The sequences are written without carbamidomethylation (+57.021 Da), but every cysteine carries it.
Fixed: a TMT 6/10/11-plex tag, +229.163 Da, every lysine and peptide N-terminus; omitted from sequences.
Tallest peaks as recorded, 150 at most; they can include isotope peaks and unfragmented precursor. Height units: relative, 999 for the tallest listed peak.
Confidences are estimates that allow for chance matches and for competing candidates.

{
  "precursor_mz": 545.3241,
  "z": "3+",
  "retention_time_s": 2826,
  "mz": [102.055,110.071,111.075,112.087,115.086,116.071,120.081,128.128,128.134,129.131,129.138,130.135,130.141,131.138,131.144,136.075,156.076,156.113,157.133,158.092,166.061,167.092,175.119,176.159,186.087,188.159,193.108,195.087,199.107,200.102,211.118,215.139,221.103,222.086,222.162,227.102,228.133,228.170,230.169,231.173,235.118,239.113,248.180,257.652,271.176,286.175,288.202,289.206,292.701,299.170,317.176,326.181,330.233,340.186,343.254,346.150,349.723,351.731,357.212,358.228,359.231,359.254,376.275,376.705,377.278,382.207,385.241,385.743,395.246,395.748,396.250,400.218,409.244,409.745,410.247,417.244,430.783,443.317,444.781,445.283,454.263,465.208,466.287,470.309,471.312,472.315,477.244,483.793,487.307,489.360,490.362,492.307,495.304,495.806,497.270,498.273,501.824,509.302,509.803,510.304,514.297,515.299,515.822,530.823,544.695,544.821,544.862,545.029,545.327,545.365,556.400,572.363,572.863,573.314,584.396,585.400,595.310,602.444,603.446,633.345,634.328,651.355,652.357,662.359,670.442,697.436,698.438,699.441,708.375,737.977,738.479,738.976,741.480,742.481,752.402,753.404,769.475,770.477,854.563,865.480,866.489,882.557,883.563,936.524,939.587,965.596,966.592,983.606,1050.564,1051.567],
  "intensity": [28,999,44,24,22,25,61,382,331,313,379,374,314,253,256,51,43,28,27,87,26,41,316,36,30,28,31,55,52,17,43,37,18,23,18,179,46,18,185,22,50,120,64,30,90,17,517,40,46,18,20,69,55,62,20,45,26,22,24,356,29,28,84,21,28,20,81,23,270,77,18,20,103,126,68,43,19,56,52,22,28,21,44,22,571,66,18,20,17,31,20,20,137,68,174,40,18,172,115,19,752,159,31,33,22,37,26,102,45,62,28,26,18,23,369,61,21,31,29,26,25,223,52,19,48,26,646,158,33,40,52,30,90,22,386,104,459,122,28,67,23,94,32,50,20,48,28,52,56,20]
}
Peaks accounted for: 175.119 is y1 +R, 288.202 is y2 +I, 417.244 is y3 +E, 514.297 is y4 +P, 257.652 is y4²⁺, 651.355 is y5 +H, 326.181 is y5²⁺, 752.402 is y6 +T, 376.705 is y6²⁺, 865.480 is y7 +I, 936.524 is y8 +A, 1050.564 is y9 +N, 358.228 is b1 +Q, 471.312 is b2 +L, 584.396 is b3 +L, 698.438 is b4 +N, 769.475 is b5 +A, 882.557 is b6 +I, 983.606 is b7 +T, 158.092 is y1-NH3, 271.176 is y2-NH3, 400.218 is y3-NH3, 497.270 is y4-NH3, 633.345 is y5-H2O, 634.328 is y5-NH3, 317.176 is y5-H2O²⁺, 965.596 is b7-H2O, 330.233 is a1, 443.317 is a2, 556.400 is a3, 670.442 is a4, 741.480 is a5, 854.563 is a6, 545.327 is p³⁺, 186.087 is internal NA, 199.107 is internal PE-CO, 211.118 is internal TH-CO, 215.139 is internal IT, 221.103 is internal TH-H2O, 227.102 is internal PE, 228.133 is internal LN, 235.118 is internal HP, 239.113 is internal TH, 286.175 is internal AIT, 299.170 is internal LNA, 340.186 is internal PEI, 465.208 is internal THPE, 477.244 is internal HPEI, 102.055 is immonium E, 110.071 is immonium H, 112.087 is immonium R-NH3, 230.169 is whole tag, 128.128 is reporter ion, 128.134 is reporter ion, 129.131 is reporter ion, 129.138 is reporter ion, 130.135 is reporter ion, 130.141 is reporter ion, 131.138 is reporter ion, 131.144 is reporter ion, 111.075 is immonium H 13C, 231.173 is whole tag 13C, 289.206 is y2 13C, 359.231 is b1 13C, 472.315 is b2 13C, 498.273 is y4-NH3 13C, 515.299 is y4 13C, 585.400 is b3 13C, 652.357 is y5 13C, 699.441 is b4 13C, 742.481 is a5 13C, 753.404 is y6 13C, 770.477 is b5 13C, 866.489 is y7 13C, 883.563 is b6 13C, 966.592 is b7-H2O 13C, 1051.567 is y9 13C
ID: QLLNAITHPEIR (confidence 0.99)
Elemental formula: C70[13C]4H125N20[15N]O20
Monoisotopic mass: 1632.9514 Da
Precursor mass error: -0.6 ppm
Explained intensity: 78%
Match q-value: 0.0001
Source protein: Dephospho-CoA kinase domain-containing protein (DCAKD, Q8WVC6)

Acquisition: The sample is from Homo sapiens. Sample conditions: strain: A549; material: cells; time: 3 days after transfection; medium: DMEM with 10% fetal calf serum; mixed conditions: siControl and siKMT9alpha knock-down, 4 replicates each. Proteins were cut into peptides with trypsin. Instrument used: Q Exactive. Fragmentation used: HCD.